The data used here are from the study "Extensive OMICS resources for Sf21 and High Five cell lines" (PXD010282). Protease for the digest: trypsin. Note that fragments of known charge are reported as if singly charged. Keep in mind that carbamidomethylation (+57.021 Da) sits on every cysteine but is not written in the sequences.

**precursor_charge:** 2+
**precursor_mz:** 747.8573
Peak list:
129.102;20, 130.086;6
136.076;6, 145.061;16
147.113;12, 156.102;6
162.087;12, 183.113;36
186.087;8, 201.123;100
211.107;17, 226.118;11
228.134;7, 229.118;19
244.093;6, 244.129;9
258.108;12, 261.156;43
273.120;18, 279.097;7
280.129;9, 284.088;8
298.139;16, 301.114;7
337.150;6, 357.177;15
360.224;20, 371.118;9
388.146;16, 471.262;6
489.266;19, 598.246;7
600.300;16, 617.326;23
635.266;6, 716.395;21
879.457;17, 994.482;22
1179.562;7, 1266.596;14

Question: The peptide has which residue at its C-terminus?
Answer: The residue is lysine (K).

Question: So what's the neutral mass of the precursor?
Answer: It comes to 1493.700 Da, via (m/z − 1.00728) × 2.

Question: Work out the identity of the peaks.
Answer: 201.12 [a2+], 261.16 [y2+], 617.33 [y5+], 994.48 [y8+], 716.40 [y6+], 360.22 [y3+], 129.10 [y1-H2O+], 229.12 [b2+], 489.27 [y4+], 273.12 [int. SGQ], 211.11 [b2-H2O+], 879.46 [y7+], 298.14 [b3-H2O+], 145.06 [int. SG], 600.30 [y5-NH3+], 388.15 [int. SGQD], 357.18 [int. VQE], 1266.60 [y11+], 147.11 [y1+], 258.11 [int. QE], 244.13 [y2-NH3+], 186.09 [int. GQ], 598.25 [b6-H2O+], 279.10 [int. DY], 301.11 [int. GQD], 1179.56 [y10+], 228.13 [int. VQ], 244.09 [int. QD], 136.08 [immonium Y], 130.09 [y1-NH3+]

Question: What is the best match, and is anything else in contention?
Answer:
  EVSGQDYVQEVNK: 99%

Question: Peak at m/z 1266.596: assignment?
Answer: m/z 1266.596 is assigned as y11+, that is, the last 11 residues (SGQDYVQEVNK), charge 1+.

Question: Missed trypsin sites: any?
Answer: There are none.

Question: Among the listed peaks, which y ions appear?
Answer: y1, y2, y3, y4, y5, y6, y7, y8, y10 and y11.

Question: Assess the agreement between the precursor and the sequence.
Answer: Calculation gives m/z 747.8572, hence an error of +0.2 ppm.